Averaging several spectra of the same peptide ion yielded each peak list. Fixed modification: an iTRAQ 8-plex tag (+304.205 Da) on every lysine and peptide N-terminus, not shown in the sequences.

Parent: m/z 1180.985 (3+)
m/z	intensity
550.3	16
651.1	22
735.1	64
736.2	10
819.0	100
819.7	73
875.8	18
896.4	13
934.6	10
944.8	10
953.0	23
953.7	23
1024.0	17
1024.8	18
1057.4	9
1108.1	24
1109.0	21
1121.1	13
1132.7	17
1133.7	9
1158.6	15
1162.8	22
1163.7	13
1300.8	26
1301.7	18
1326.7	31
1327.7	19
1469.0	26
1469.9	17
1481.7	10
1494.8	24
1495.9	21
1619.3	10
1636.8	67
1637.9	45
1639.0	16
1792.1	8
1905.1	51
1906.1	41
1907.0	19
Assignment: VTTPAPADTPAPAPAEIPAPAPAPTPADVTK (good, 90%)
Modifications: only the fixed ones; Calculated mass: 3539.9337 Da; Intensity explained: 68%; Bond coverage: 9 of 30; Organism: Arabidopsis thaliana; Order taken from the database: V1-T9, P10-A11, P12-A13, P14-E16, P18-A19, P20-A21, P22-A23, P24-T25, P26-K31
What each peak is: 934.6 (y6) | 1132.7 (y8) | 1300.8 (y10) | 651.1 (y10(2+)) | 735.1 (y12(2+)) | 1636.8 (y14) | 819.0 (y14(2+)) | 875.8 (y15(2+)) | 1024.0 (y18(2+)) | 1108.1 (y20(2+)) | 1158.6 (b9) | 1326.7 (b11) | 1494.8 (b13) | 896.4 (b16(2+)) | 1905.1 (b17) | 953.0 (b17(2+)) | 1121.1 (b21(2+)) | 1133.7 (y8 isotope) | 1301.7 (y10 isotope) | 1327.7 (b11 isotope) | 1495.9 (b13 isotope) | 1637.9 (y14 isotope) | 1906.1 (b17 isotope)

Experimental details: The biological material was derived from Arabidopsis thaliana. Fragmentation by CID. The fragment scans are low resolution (about ±0.5 m/z).